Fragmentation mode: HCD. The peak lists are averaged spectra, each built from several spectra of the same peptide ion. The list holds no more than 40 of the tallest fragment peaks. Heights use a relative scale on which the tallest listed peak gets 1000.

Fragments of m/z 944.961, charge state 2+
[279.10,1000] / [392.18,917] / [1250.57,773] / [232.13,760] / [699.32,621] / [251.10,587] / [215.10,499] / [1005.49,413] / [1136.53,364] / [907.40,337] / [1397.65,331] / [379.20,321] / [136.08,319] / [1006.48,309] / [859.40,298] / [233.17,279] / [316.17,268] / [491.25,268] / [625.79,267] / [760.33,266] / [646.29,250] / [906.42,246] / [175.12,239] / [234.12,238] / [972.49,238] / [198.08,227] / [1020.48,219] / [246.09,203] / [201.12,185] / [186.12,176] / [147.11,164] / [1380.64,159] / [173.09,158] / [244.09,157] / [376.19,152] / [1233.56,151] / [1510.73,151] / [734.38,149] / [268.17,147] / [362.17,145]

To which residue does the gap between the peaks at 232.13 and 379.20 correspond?
A residue mass of 147.07, that of phenylalanine (F), matches the observed gap of 147.07.

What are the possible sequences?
{"DYIVKDGDVMNFLFNV": "99%"}

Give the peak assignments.
232.13 is y2 | 379.20 is y3 | 279.10 is b2 | 392.18 is b3 | 491.25 is b4 | 734.38 is b6 | 906.42 is b8 | 1005.49 is b9 | 1136.53 is b10 | 1250.57 is b11 | 625.79 is b11^2 | 1397.65 is b12 | 699.32 is b12^2 | 1510.73 is b13 | 215.10 is y2-NH3 | 362.17 is y3-NH3 | 251.10 is a2 | 246.09 is int. MN | 136.08 is Imm-Y | 1006.48 is b9 13C

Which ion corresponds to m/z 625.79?
m/z: 625.79 | Ion: b11^2 | Description: the first 11 residues (DYIVKDGDVMN), charge 2+

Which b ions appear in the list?
b2, b3, b4, b6, b8, b9, b10, b11, b12 and b13.